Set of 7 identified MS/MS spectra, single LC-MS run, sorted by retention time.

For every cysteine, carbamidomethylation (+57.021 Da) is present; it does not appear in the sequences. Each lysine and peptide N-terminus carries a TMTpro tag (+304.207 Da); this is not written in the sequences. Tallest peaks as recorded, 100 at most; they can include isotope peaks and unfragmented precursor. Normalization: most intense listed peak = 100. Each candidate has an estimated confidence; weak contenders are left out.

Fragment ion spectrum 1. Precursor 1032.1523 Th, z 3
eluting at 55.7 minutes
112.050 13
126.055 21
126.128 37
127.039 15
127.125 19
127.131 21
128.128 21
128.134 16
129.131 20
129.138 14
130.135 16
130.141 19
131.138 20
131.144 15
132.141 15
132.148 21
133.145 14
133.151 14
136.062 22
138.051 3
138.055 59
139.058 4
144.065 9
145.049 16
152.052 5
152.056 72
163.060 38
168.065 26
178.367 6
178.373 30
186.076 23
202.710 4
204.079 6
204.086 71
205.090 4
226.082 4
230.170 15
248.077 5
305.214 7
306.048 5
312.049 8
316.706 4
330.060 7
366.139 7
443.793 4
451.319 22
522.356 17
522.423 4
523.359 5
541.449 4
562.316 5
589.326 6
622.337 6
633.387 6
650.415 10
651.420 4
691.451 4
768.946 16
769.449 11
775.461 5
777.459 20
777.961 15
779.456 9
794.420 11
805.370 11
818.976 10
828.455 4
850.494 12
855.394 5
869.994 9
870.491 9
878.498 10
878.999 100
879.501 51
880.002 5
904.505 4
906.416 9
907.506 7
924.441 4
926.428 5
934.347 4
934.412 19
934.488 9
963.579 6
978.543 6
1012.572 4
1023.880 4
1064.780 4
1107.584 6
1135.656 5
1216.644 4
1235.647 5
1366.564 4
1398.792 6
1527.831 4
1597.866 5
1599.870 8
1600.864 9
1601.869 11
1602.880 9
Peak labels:
451.319: y1 +K
522.356: y2 +A
650.415: y3 +Q
779.456: y4 +E
850.494: y5 +A
963.579: y6 +L
1135.656: y8 +AT
775.461: b5
904.505: b6 +E
633.387: y3-17
138.055: HexNAc fragment oxonium
144.065: HexNAc fragment oxonium
168.065: HexNAc-2H2O oxonium
186.076: HexNAc-H2O oxonium
204.086: HexNAc oxonium
366.139: HexHexNAc oxonium
777.459: Y0^2
878.999: Y1^2
305.214: cleaved tag
126.128: reporter ion
127.125: reporter ion
127.131: reporter ion
128.128: reporter ion
128.134: reporter ion
129.131: reporter ion
129.138: reporter ion
130.135: reporter ion
130.141: reporter ion
131.138: reporter ion
131.144: reporter ion
132.141: reporter ion
132.148: reporter ion
133.145: reporter ion
133.151: reporter ion
139.058: HexNAc fragment oxonium+i
205.090: HexNAc oxonium+i
523.359: y2+i
651.420: y3+i
777.961: Y0^2+i
879.501: Y1^2+i
880.002: Y1^2+2i
Peptide matches:
- N[Glycan:HexNAc2Hex7]ATLAEQAK, 0.90
Bond coverage: 7 of 8 | Protein's organism: Mus musculus

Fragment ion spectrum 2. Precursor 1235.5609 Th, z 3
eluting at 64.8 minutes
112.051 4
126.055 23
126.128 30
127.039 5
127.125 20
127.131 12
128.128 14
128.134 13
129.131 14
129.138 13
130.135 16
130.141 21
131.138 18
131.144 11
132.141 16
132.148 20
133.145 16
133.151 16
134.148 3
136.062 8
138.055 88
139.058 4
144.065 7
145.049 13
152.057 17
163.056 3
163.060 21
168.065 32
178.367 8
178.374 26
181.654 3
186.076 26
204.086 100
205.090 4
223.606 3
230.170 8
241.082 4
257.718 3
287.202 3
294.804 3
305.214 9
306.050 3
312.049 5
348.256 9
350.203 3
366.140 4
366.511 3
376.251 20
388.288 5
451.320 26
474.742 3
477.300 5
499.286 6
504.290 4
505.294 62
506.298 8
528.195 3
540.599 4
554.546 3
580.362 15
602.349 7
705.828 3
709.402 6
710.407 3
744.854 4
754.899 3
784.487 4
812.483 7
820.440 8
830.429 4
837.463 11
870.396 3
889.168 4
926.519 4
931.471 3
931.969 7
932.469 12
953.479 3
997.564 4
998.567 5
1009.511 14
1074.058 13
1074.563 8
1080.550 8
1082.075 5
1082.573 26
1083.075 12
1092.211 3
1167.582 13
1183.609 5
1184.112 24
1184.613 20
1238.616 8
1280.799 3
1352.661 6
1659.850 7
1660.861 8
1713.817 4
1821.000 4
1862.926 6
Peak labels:
451.320: y1 +K
580.362: y2 +E
709.402: y3 +E
837.463: y4 +Q
1009.511: y6 +GD
1080.550: y7 +A
1167.582: y8 +S
1238.616: y9 +A
1352.661: y10 +N
1659.850: y13 +PPL
830.429: y13^2
376.251: b1 +A
505.294: b2 +E
602.349: b3 +P
812.483: b5 +PL
926.519: b6 +N
997.564: b7 +A
1713.817: b14
820.440: y4-17
348.256: a1
477.300: a2
784.487: a5
138.055: HexNAc fragment oxonium
144.065: HexNAc fragment oxonium
168.065: HexNAc-2H2O oxonium
186.076: HexNAc-H2O oxonium
204.086: HexNAc oxonium
366.140: HexHexNAc oxonium
528.195: Hex2HexNAc oxonium
1082.573: Y0^2
1184.112: Y1^2
305.214: cleaved tag
126.128: reporter ion
127.125: reporter ion
127.131: reporter ion
128.128: reporter ion
128.134: reporter ion
129.131: reporter ion
129.138: reporter ion
130.135: reporter ion
130.141: reporter ion
131.138: reporter ion
131.144: reporter ion
132.141: reporter ion
132.148: reporter ion
133.145: reporter ion
133.151: reporter ion
134.148: reporter ion
139.058: HexNAc fragment oxonium+i
205.090: HexNAc oxonium+i
506.298: b2+i
710.407: y3+i
998.567: b7+i
1083.075: Y0^2+i
1184.613: Y1^2+i
1660.861: y13+i
Peptide matches:
- AEPPLN[Glycan:HexNAc2Hex7]ASAGDQEEK, 0.90
Bond coverage: 12 of 14 | Protein's organism: Mus musculus

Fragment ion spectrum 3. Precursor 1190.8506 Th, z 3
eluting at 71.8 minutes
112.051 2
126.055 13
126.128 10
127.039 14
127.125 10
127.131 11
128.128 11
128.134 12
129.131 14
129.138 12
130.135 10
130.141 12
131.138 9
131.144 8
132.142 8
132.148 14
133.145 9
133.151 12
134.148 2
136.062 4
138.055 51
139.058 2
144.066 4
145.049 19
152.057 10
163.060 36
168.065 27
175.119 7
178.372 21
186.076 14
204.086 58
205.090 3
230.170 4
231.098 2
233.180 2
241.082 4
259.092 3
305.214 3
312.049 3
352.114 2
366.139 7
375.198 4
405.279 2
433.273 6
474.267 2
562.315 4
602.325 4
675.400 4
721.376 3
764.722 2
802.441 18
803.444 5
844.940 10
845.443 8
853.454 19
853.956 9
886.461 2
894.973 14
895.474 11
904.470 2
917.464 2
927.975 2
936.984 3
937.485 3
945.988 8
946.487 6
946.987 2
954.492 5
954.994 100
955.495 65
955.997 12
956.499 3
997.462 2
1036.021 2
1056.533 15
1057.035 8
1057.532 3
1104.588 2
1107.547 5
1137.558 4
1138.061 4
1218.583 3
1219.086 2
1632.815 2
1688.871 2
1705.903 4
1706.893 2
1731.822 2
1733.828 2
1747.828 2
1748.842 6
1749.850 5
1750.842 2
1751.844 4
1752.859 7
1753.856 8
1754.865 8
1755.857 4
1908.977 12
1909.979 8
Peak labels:
175.119: y1 +R
375.198: y3 +AE
474.267: y4 +V
602.325: y5 +Q
802.441: y7 +SL
917.464: y8 +D
433.273: b1 +Q
562.315: b2 +E
675.400: b3 +L
904.470: b5 +ND
1104.588: b7 +SL
886.461: b5-18
405.279: a1
138.055: HexNAc fragment oxonium
144.066: HexNAc fragment oxonium
168.065: HexNAc-2H2O oxonium
186.076: HexNAc-H2O oxonium
204.086: HexNAc oxonium
366.139: HexHexNAc oxonium
853.454: Y0^2
954.994: Y1^2
1056.533: Y2^2
1137.558: Y3^2
1218.583: Y4^2
1705.903: Y0
1908.977: Y1
305.214: cleaved tag
126.128: reporter ion
127.125: reporter ion
127.131: reporter ion
128.128: reporter ion
128.134: reporter ion
129.131: reporter ion
129.138: reporter ion
130.135: reporter ion
130.141: reporter ion
131.138: reporter ion
131.144: reporter ion
132.142: reporter ion
132.148: reporter ion
133.145: reporter ion
133.151: reporter ion
134.148: reporter ion
139.058: HexNAc fragment oxonium+i
205.090: HexNAc oxonium+i
803.444: y7+i
853.956: Y0^2+i
955.495: Y1^2+i
955.997: Y1^2+2i
956.499: Y1^2+3i
1057.035: Y2^2+i
1057.532: Y2^2+2i
1138.061: Y3^2+i
1219.086: Y4^2+i
1706.893: Y0+i
1909.979: Y1+i
Peptide matches:
- QELN[Glycan:HexNAc2Hex9]DSLQVAER, 0.90
Bond coverage: 9 of 11 | Protein's organism: Mus musculus

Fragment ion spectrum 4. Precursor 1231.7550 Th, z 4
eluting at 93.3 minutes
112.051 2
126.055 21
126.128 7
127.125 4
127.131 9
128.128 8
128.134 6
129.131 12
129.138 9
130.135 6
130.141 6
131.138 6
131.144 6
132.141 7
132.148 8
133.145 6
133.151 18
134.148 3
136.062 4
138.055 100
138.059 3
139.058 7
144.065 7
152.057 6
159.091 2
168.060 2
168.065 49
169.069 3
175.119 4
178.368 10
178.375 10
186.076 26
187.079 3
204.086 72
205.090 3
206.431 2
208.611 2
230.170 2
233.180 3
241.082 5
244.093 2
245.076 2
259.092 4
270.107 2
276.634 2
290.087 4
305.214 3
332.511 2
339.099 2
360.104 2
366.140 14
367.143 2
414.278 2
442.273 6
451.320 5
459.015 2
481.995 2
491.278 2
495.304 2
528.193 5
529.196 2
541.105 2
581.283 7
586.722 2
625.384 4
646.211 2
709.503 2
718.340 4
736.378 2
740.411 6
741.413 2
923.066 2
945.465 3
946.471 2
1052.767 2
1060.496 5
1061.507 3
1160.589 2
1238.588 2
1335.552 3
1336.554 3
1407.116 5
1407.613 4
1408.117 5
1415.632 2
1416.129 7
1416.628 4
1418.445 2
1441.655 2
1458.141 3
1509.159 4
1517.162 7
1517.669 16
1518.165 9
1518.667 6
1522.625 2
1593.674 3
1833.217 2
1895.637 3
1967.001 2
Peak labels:
175.119: y1 +R
581.283: y4 +GWY
718.340: y5 +H
945.465: y7 +NL
1060.496: y8 +D
1335.552: y10 +CD
736.378: b4
1238.588: b9
138.055: HexNAc fragment oxonium
144.065: HexNAc fragment oxonium
168.065: HexNAc-2H2O oxonium
186.076: HexNAc-H2O oxonium
204.086: HexNAc oxonium
366.140: HexHexNAc oxonium
528.193: Hex2HexNAc oxonium
1415.632: Y0^2
1517.162: Y1^2
244.093: int EN
159.091: W immonium
305.214: cleaved tag
126.128: reporter ion
127.125: reporter ion
127.131: reporter ion
128.128: reporter ion
128.134: reporter ion
129.131: reporter ion
129.138: reporter ion
130.135: reporter ion
130.141: reporter ion
131.138: reporter ion
131.144: reporter ion
132.141: reporter ion
132.148: reporter ion
133.145: reporter ion
133.151: reporter ion
134.148: reporter ion
139.058: HexNAc fragment oxonium+i
169.069: HexNAc-2H2O oxonium+i
187.079: HexNAc-H2O oxonium+i
205.090: HexNAc oxonium+i
367.143: HexHexNAc oxonium+i
529.196: Hex2HexNAc oxonium+i
946.471: y7+i
1061.507: y8+i
1336.554: y10+i
1416.129: Y0^2+i
1416.628: Y0^2+2i
1517.669: Y1^2+i
1518.165: Y1^2+2i
1518.667: Y1^2+3i
Peptide matches:
- STENNDSSVAWCDDNLHGWYR plus an N-glycan near 2093 Da; its composition is open, taking the precursor as the M+1 isotope peak, 0.90

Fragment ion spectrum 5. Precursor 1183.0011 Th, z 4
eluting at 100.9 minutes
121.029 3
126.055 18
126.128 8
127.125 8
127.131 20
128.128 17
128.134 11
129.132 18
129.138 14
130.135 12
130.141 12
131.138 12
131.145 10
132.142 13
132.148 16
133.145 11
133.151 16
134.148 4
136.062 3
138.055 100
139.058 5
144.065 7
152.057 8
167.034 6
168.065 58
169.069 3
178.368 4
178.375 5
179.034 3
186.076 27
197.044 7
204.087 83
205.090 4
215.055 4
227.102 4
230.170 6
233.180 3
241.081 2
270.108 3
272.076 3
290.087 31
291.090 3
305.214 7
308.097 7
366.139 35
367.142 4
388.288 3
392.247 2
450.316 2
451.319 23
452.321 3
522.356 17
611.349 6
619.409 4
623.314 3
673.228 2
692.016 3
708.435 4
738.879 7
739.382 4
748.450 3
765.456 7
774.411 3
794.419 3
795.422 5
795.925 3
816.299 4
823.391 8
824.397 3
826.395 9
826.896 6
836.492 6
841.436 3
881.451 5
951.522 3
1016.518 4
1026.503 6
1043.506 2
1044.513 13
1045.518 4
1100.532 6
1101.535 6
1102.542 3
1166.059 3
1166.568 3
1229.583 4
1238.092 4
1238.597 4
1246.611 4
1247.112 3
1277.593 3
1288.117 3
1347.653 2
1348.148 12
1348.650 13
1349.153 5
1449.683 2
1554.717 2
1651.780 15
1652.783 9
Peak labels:
451.319: y1 +K
522.356: y2 +A
708.435: y3 +W
765.456: y4 +G
836.492: y5 +A
951.522: y6 +D
1651.780: y12
826.395: y12^2
841.436: b5
138.055: HexNAc fragment oxonium
144.065: HexNAc fragment oxonium
168.065: HexNAc-2H2O oxonium
186.076: HexNAc-H2O oxonium
204.087: HexNAc oxonium
290.087: NeuGc-H2O oxonium
308.097: NeuGc oxonium
366.139: HexHexNAc oxonium
1246.611: Y0^2
1348.148: Y1^2
1449.683: Y2^2
305.214: cleaved tag
126.128: reporter ion
127.125: reporter ion
127.131: reporter ion
128.128: reporter ion
128.134: reporter ion
129.132: reporter ion
129.138: reporter ion
130.135: reporter ion
130.141: reporter ion
131.138: reporter ion
131.145: reporter ion
132.142: reporter ion
132.148: reporter ion
133.145: reporter ion
133.151: reporter ion
134.148: reporter ion
139.058: HexNAc fragment oxonium+i
169.069: HexNAc-2H2O oxonium+i
205.090: HexNAc oxonium+i
291.090: NeuGc-H2O oxonium+i
367.142: HexHexNAc oxonium+i
452.321: y1+i
826.896: y12^2+i
1247.112: Y0^2+i
1348.650: Y1^2+i
1349.153: Y1^2+2i
1652.783: y12+i
Peptide matches:
- N[Glycan:HexNAc4Hex5NeuGc2]ATSYPPMCSQDAGWAK, 0.90
Bond coverage: 7 of 16 | Protein's organism: Mus musculus

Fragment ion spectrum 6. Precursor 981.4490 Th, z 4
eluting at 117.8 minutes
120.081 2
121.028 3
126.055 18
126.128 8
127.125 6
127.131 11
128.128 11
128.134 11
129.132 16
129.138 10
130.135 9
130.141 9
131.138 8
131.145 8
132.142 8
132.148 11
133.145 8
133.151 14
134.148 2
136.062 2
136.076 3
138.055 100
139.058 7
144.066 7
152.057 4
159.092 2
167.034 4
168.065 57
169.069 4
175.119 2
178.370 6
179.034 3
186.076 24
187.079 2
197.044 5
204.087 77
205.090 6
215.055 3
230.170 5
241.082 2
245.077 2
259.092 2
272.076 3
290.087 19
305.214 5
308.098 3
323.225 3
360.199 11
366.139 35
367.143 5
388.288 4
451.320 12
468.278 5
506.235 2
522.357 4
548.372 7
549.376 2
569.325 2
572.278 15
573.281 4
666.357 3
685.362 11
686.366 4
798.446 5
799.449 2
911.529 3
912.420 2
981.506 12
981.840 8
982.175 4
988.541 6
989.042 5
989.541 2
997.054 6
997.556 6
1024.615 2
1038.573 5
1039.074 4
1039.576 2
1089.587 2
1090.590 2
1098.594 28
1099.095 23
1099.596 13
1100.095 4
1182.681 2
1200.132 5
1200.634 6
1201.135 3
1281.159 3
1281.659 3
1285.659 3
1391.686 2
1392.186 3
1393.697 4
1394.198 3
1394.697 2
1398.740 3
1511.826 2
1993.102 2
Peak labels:
175.119: y1 +R
360.199: y3 +QG
572.278: y5 +PD
685.362: y6 +L
798.446: y7 +I
911.529: y8 +L
1024.615: y9 +L
1182.681: y11 +SA
468.278: b1 +Y
569.325: b2 +T
138.055: HexNAc fragment oxonium
144.066: HexNAc fragment oxonium
168.065: HexNAc-2H2O oxonium
186.076: HexNAc-H2O oxonium
204.087: HexNAc oxonium
290.087: NeuGc-H2O oxonium
308.098: NeuGc oxonium
366.139: HexHexNAc oxonium
997.054: Y0^2
1098.594: Y1^2
1200.132: Y2^2
1281.159: Y3^2
1993.102: Y0
136.076: Y immonium
305.214: cleaved tag
126.128: reporter ion
127.125: reporter ion
127.131: reporter ion
128.128: reporter ion
128.134: reporter ion
129.132: reporter ion
129.138: reporter ion
130.135: reporter ion
130.141: reporter ion
131.138: reporter ion
131.145: reporter ion
132.142: reporter ion
132.148: reporter ion
133.145: reporter ion
133.151: reporter ion
134.148: reporter ion
139.058: HexNAc fragment oxonium+i
169.069: HexNAc-2H2O oxonium+i
187.079: HexNAc-H2O oxonium+i
205.090: HexNAc oxonium+i
367.143: HexHexNAc oxonium+i
573.281: y5+i
686.366: y6+i
799.449: y7+i
997.556: Y0^2+i
1099.095: Y1^2+i
1099.596: Y1^2+2i
1100.095: Y1^2+3i
1200.634: Y2^2+i
1201.135: Y2^2+2i
1281.659: Y3^2+i
Peptide matches:
- YTGN[Glycan:HexNAc4Hex5NeuGc1]ASALLILPDQGR, 0.90
Bond coverage: 10 of 15 | Protein's organism: Mus musculus

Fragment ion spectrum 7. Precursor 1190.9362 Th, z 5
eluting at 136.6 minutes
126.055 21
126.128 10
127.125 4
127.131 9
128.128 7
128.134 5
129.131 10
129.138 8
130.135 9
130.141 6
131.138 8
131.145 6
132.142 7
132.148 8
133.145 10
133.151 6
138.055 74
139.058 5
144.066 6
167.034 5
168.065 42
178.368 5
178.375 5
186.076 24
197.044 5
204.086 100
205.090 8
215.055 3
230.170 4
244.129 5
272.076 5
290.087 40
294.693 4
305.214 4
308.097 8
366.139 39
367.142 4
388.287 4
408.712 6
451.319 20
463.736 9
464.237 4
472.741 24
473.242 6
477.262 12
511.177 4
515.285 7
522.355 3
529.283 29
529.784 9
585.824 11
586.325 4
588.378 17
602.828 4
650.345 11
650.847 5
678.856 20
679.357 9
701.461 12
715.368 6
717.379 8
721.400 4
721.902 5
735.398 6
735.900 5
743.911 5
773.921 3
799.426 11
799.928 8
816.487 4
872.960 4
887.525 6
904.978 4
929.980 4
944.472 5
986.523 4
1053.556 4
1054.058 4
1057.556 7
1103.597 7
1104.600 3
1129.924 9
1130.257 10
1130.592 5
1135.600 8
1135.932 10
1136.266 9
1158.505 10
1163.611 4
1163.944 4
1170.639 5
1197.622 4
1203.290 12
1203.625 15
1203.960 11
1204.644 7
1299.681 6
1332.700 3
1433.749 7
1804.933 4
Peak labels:
451.319: y1 +K
588.378: y2 +H
294.693: y2^2
701.461: y3 +I
816.487: y4 +D
887.525: y5 +A
1103.597: y7 +SE
1204.644: y8 +T
602.828: y8^2
1332.700: y9 +Q
1433.749: y10 +T
717.379: y10^2
773.921: y11^2 +L
1053.556: y16^2
477.262: b2 +GD
715.368: b4 +TH
408.712: b5^2 +T
944.472: b6 +Q
472.741: b6^2
1057.556: b7 +I
529.283: b7^2
1170.639: b8 +L
585.824: b8^2
1299.681: b9 +E
650.345: b9^2
678.856: b10^2 +G
735.398: b11^2 +L
799.426: b12^2 +Q
872.960: b13^2 +F
929.980: b14^2 +N
986.523: b15^2 +L
463.736: b6-18^2
138.055: HexNAc fragment oxonium
144.066: HexNAc fragment oxonium
168.065: HexNAc-2H2O oxonium
186.076: HexNAc-H2O oxonium
204.086: HexNAc oxonium
290.087: NeuGc-H2O oxonium
308.097: NeuGc oxonium
366.139: HexHexNAc oxonium
1135.600: Y0^3
1203.290: Y1^3
305.214: cleaved tag
126.128: reporter ion
127.125: reporter ion
127.131: reporter ion
128.128: reporter ion
128.134: reporter ion
129.131: reporter ion
129.138: reporter ion
130.135: reporter ion
130.141: reporter ion
131.138: reporter ion
131.145: reporter ion
132.142: reporter ion
132.148: reporter ion
133.145: reporter ion
133.151: reporter ion
139.058: HexNAc fragment oxonium+i
205.090: HexNAc oxonium+i
367.142: HexHexNAc oxonium+i
464.237: b6-18^2+i
473.242: b6^2+i
529.784: b7^2+i
586.325: b8^2+i
650.847: b9^2+i
679.357: b10^2+i
735.900: b11^2+i
799.928: b12^2+i
1054.058: y16^2+i
1104.600: y7+i
1135.932: Y0^3+i
1136.266: Y0^3+2i
1203.625: Y1^3+i
1203.960: Y1^3+2i
Peptide matches:
- GDTHTQILEGLQFN[Glycan:HexNAc4Hex5NeuGc3]LTQTSEADIHK at M+2, 0.90
Bond coverage: 21 of 24

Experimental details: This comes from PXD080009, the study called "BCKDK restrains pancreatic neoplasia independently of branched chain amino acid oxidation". The specimen is from Mus musculus. Mouse pancreas tissue from a KRAS G12D PanIN model was analysed to study the role of BCKDK and BCKDH complex loss in pancreatic neoplasia. Phosphopeptides were enriched and quantified with TMT 16-plex labelling. Conditions of this sample: material: pancreas tissue; extract: phosphopeptide enrichment (Fe-NTA). Peptides were produced with trypsin as the protease. Mass spectrometer Orbitrap Fusion Lumos, fragmentation HCD.